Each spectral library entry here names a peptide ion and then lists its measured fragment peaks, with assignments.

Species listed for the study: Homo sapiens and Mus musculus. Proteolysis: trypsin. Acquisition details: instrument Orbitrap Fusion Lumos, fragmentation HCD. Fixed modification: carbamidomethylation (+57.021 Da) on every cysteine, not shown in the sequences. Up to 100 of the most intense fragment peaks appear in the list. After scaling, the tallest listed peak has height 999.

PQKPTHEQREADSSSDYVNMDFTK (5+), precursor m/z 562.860
147.113 38 y1+
170.092 12
173.128 11
178.053 17
178.271 11
178.281 42
198.123 21 a2+
203.066 11 int(DS)
212.041 11
214.118 17 int(VN)
218.096 17 int(NM-CO)
226.119 90 b2+
230.150 15 y2-H2O+
235.144 17
239.150 10
240.134 10
240.650 14
246.091 36 int(NM)
248.161 59 y2+
251.103 18
326.144 11
340.142 12
345.190 11 b6++
351.050 12
352.053 18
354.214 33 b3+
361.118 41 int(NMD)
361.147 22
378.173 29 y6++
395.229 90 y3+
409.711 20 b7++
427.707 18 y7++
431.712 25
473.232 32 b12+++
502.243 24 b13+++
503.488 13
508.186 16 int(NMDF)
510.256 161 y4+
511.943 14
512.270 12
516.247 12
525.250 51
531.254 45 b14+++
548.257 30
554.260 57
560.263 26 b15+++
580.923 11
586.599 12
586.930 42
592.603 126
598.606 852 b16+++
609.233 12
631.954 10
637.625 11
637.958 20
641.296 184 y5+
643.629 58
646.958 12
651.281 13
651.830 15 b11++
652.961 71 b17+++
672.308 17
701.036 20
702.714 15
707.041 11
709.344 57 b12++
720.303 11
720.802 28
726.394 16
731.375 15
733.375 13
737.327 15 y6-H2O+
738.313 164 y6-NH3+
752.860 30 b13++
755.339 695 y6+
766.307 51
775.846 18
784.849 82
787.370 24 b14-H2O++
796.376 35 b14++
830.886 22 b15-H2O++
837.380 45 y7-NH3+
839.887 33 b15++
840.378 28
848.880 32
854.406 80 y7+
866.385 16
879.888 12
888.400 42 b16-H2O++
888.899 51 b16-NH3++
897.405 999 b16++
924.447 12
965.438 18
970.432 14 b17-NH3++
976.393 16
978.936 124 b17++
1028.470 17 b18++
1105.441 15
1440.594 66
Assignment confidence: 99%